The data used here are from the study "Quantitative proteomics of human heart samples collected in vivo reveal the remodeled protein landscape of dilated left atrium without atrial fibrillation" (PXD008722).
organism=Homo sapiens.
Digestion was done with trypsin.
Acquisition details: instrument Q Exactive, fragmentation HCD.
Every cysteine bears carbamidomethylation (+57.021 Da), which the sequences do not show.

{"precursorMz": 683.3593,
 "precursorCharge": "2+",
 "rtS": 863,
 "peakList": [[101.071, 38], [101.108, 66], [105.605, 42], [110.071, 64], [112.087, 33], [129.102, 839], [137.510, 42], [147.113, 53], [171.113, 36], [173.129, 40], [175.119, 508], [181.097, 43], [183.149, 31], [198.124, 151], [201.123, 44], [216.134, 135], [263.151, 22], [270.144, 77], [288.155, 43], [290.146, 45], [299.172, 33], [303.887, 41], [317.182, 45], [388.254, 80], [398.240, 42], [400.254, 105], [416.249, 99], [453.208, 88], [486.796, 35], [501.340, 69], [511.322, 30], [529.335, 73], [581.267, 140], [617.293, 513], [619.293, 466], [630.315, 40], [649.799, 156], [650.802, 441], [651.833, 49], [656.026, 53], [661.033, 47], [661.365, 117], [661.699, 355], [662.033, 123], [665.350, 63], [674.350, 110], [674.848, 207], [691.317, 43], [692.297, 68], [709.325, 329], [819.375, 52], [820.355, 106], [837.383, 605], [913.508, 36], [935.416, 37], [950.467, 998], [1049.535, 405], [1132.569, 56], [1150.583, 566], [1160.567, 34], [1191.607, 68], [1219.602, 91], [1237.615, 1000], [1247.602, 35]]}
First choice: KSTVLQQQYN[+0.9840]R - 99%
PTMs: deamidation on N10 | Theoretical neutral mass: 1364.7048 Da | Share of listed intensity explained: 62% | Cleavages seen: 10 of 10 | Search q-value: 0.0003 | Species: Homo sapiens | Measured neutral mass: 1364.704 Da | Stretches of unproven order: none
What each peak is:
mz,ion
175.119,y1
290.146,y2
453.208,y3
581.267,y4
709.325,y5
837.383,y6
950.467,y7
1049.535,y8
1150.583,y9
1237.615,y10
216.134,b2
317.182,b3
416.249,b4
529.335,b5
913.508,b8
1191.607,b10
692.297,y5-NH3
820.355,y6-NH3
1132.569,y9-H2O
1219.602,y10-H2O
198.124,b2-H2O
299.172,b3-H2O
398.240,b4-H2O
511.322,b5-H2O
101.108,a1
388.254,a4
501.340,a5
674.350,parent-H2O(2+)
674.848,parent-NH3(2+)
173.129,int. TV-CO
201.123,int. TV
270.144,int. STV-H2O
288.155,int. STV
101.071,imm. Q
112.087,imm. R-NH3